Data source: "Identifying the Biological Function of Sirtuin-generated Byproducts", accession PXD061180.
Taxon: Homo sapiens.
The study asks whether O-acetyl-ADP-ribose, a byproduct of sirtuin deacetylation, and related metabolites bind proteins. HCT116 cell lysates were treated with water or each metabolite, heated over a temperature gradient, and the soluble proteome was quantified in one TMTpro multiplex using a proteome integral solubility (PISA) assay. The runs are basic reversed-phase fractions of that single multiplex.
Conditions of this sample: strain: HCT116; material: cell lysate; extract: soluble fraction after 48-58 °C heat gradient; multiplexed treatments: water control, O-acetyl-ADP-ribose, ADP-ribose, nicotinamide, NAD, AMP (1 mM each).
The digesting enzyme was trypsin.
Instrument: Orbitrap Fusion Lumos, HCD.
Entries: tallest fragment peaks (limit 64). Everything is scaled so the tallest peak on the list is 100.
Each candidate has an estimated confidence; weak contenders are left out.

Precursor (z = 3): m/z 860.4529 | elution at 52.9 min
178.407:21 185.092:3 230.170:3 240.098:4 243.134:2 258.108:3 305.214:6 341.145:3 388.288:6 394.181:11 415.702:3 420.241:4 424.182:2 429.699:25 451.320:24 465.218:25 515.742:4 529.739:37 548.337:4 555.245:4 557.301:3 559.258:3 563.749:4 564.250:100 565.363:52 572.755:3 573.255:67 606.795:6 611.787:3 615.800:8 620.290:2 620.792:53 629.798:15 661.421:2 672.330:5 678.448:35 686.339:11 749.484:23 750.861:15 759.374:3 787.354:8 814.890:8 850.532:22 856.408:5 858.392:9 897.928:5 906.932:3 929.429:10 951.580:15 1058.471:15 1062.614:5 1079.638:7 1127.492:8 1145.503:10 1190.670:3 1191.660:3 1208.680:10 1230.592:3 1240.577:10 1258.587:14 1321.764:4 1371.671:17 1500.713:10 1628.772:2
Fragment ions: 451.320 y1, 565.363 y2, 678.448 y3, 749.484 y4, 850.532 y5, 951.580 y6, 1079.638 y7, 1208.680 y8, 1321.764 y9, 420.241 b1, 557.301 b2, 672.330 b3, 787.354 b4, 394.181 b4++, 858.392 b5, 429.699 b5++, 929.429 b6, 465.218 b6++, 1058.471 b7, 529.739 b7++, 1145.503 b8, 573.255 b8++, 1258.587 b9, 629.798 b9++, 1371.671 b10, 686.339 b10++, 1500.713 b11, 750.861 b11++, 1628.772 b12, 814.890 b12++, 548.337 y2-NH3, 661.421 y3-NH3, 1062.614 y7-NH3, 1190.670 y8-H2O, 1191.660 y8-NH3, 1127.492 b8-H2O, 564.250 b8-H2O++, 1240.577 b9-H2O, 620.792 b9-H2O++, 856.408 b13-H2O++, 906.932 b14-H2O++, 1230.592 a9, 240.098 internal EQ-H2O, 243.134 internal IE, 258.108 internal EQ, 305.214 intact tag
Top hit: [TMTpro]-DHDDAAESLIEQTTALNK[TMTpro]
Assignment confidence: 99%
Modified residues: a TMTpro tag on the N-terminus and a TMTpro tag on K18 | Elemental formula: C97[13C]14H181N25[15N]4O40 | Monoisotopic mass: 2578.3372 Da | Precursor error: -0.1 ppm | Cleavages seen: 17 of 17 | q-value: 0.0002 | Source protein: FGFR1 oncogene partner 2 (FGFR1OP2, Q9NVK5) | Location: 21-38 | Precursor neutral mass: 2578.337 Da | Stretches of unproven order: none